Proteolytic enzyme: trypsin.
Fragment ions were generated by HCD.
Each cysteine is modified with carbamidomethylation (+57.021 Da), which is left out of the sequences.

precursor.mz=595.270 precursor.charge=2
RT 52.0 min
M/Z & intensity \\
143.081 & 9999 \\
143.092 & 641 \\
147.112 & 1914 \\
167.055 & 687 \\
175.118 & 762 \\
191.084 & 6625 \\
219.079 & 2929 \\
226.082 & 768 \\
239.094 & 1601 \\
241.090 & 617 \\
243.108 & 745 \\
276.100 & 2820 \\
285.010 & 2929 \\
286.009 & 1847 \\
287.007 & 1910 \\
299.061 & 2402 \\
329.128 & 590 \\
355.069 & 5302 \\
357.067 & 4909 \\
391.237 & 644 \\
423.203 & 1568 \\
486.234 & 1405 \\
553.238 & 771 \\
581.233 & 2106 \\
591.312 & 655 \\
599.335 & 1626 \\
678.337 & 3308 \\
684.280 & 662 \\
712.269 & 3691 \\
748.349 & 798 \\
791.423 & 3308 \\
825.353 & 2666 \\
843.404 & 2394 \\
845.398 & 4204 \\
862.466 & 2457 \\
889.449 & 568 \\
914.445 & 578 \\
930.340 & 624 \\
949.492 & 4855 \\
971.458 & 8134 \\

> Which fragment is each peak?
147.112 y1; 391.237 y3; 599.335 y5; 843.404 y7; 914.445 y8; 971.458 y9; 486.234 y9²⁺; 219.079 b2; 276.100 b3; 930.340 b9; 329.128 b4-H2O; 191.084 a2

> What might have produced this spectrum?
SMGADEAHMIK [0.99]

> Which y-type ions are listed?
y1, y3, y5, y7, y8 and y9.

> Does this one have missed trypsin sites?
The peptide contains none.

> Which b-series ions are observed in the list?
b2, b3 and b9.